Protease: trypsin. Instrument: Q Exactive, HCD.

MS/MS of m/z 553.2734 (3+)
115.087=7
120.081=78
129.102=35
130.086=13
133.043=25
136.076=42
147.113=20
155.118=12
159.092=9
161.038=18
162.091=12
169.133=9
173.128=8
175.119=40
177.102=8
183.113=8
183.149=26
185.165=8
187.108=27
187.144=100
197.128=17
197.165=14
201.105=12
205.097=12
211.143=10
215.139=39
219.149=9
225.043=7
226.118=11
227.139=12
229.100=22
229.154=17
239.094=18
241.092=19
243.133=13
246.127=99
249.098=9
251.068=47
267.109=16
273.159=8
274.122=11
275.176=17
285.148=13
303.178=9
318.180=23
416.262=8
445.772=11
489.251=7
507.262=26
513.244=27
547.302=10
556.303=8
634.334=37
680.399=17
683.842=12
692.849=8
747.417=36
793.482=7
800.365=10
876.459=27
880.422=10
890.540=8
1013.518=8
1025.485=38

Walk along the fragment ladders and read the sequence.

The 3+ precursor ion, m/z 553.2734, has neutral mass 1656.798 Da.

y fragments, read from the C-terminus, starting with one water and one proton (19.018):
y1 175.119: +156.101 = R
y2 303.178: +128.059 = Q
y3 416.262: +113.084 = L/I
y4 547.302: +131.040 = M
y5 634.334: +87.032 = S
y6 747.417: +113.083 = L/I
y7 876.459: +129.042 = E
y8 1013.518: +137.059 = H
The whole peptide (MH+) lies 644.29 above the last y ion, matching an open gap

Sequence with mass gaps: [644.29 Da]HELSMLQR. Read L as L or I.

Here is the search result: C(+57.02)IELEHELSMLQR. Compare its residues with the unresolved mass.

C(+57.02)IELE accounts for the 644.29 gap (calc. 644.284).
Total: 1656.796 Da calculated, 1656.798 Da from the precursor.

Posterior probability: 99%
Labelled peaks: a2 (246.13); y1 (175.12); y5 (634.33); y6 (747.42); y7 (876.46); y8²⁺ (507.26); a1 (133.04); y11-H2O²⁺ (683.84); b2 (274.12); y4 (547.30); y2 (303.18); y8 (1013.52); y3 (416.26); y11²⁺ (692.85)